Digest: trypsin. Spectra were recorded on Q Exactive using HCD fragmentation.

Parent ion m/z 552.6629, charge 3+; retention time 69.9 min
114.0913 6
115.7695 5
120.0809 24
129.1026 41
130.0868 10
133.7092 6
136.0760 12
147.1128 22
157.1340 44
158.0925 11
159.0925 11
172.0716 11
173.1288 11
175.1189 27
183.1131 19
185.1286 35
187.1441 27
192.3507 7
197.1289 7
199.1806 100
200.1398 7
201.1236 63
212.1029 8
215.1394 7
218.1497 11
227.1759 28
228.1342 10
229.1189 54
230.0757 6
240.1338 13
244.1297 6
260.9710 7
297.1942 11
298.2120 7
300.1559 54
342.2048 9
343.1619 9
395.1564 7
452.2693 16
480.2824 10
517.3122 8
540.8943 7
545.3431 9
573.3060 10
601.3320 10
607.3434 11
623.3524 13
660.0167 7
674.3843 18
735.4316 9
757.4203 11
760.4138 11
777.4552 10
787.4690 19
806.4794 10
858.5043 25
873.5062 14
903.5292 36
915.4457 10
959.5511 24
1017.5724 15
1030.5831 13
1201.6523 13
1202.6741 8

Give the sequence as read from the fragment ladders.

The uncharged mass of the precursor at m/z 552.6629 (3+) is 1654.967 Da.

y-ion ladder, read starting at the C-terminus, from H2O plus a proton (19.018):
y1 147.1128: +128.0950 = K
y2 218.1497: +71.0369 = A
y? 607.3434: +389.1937 = unidentified residues
y? 735.4316: +128.0882 = K
y? 806.4794: +71.0478 = A
y? 903.5292: +97.0498 = P
y? 1017.5724: +114.0432 = N
Last y -> MH+ (whole peptide): 638.40 = unidentified residues

b ions read from the N-terminal end; the starting point is a proton (1.007):
b2 227.1759: +226.1686 = possibly L/I + L/I
b3 298.2120: +71.0361 = A

From b 298.2120, y 1017.5724 and the neutral mass: 341.20 = unidentified residues

Partial sequence: [226.1686]A[341.20]NPAK[389.1937]AK.

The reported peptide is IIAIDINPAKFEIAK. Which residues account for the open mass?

The gap of 226.1686 is II, calculated 226.168.
The gap of 341.20 is IDI, calculated 341.195.
The gap of 389.1937 is FEI, calculated 389.195.
The peptide's calculated mass is 1654.966 Da.

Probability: 99%
Ion assignments:
120.0809  imm. F
129.1026  y1-H2O
130.0868  y1-NH3
147.1128  y1
199.1806  a2
200.1398  y2-H2O
201.1236  y2-NH3
218.1497  y2
227.1759  b2
297.1942  internal PAK
298.2120  b3
300.1559  internal AID
342.2048  internal IDI
343.1619  internal DIN
452.2693  y8^2
573.3060  internal PAKFE
607.3434  y5
623.3524  y11^2
735.4316  y6
806.4794  y7
903.5292  y8
1017.5724  y9